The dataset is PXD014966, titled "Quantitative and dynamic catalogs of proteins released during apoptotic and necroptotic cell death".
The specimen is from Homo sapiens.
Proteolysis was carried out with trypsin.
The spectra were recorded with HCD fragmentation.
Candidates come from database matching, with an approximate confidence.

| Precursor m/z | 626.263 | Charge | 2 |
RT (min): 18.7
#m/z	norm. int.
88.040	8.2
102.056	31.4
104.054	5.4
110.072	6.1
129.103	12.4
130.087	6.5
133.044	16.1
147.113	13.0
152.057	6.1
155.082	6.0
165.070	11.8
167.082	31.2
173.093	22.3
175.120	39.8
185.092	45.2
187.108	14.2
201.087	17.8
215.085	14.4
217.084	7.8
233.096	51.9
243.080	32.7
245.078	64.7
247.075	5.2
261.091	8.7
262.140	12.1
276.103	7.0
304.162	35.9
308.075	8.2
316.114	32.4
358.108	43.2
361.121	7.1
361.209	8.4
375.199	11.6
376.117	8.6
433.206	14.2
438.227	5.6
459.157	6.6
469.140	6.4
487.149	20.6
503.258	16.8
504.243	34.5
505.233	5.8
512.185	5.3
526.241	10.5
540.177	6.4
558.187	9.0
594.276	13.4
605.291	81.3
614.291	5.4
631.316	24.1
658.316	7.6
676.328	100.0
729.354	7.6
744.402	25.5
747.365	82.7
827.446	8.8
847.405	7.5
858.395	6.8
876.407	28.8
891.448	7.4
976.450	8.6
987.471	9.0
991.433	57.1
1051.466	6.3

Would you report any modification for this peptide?
None.

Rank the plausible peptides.
EMDEAATAEER
Posterior probability: 0.99

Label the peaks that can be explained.
175.120: y1
304.162: y2
433.206: y3
504.243: y4
605.291: y5
676.328: y6
747.365: y7
876.407: y8
991.433: y9
261.091: b2
376.117: b3
658.316: y6-H2O
729.354: y7-H2O
858.395: y8-H2O
243.080: b2-H2O
358.108: b3-H2O
487.149: b4-H2O
558.187: b5-H2O
102.056: a1
233.096: a2
155.082: int(AT-H2O)
173.093: int(AT)
217.084: int(DE-CO)
245.078: int(DE)
247.075: int(MD)
316.114: int(DEA)
88.040: imm(D)
104.054: imm(M)
Probable second peptide in the scan: AEC[+57.0215]M[+15.9949]LQQAER, charge 2, m/z 626.28; its peaks: b2 201.087, b3 361.121, y3 375.199, y4 503.258, y5 631.316, y6 744.402, y8 1051.466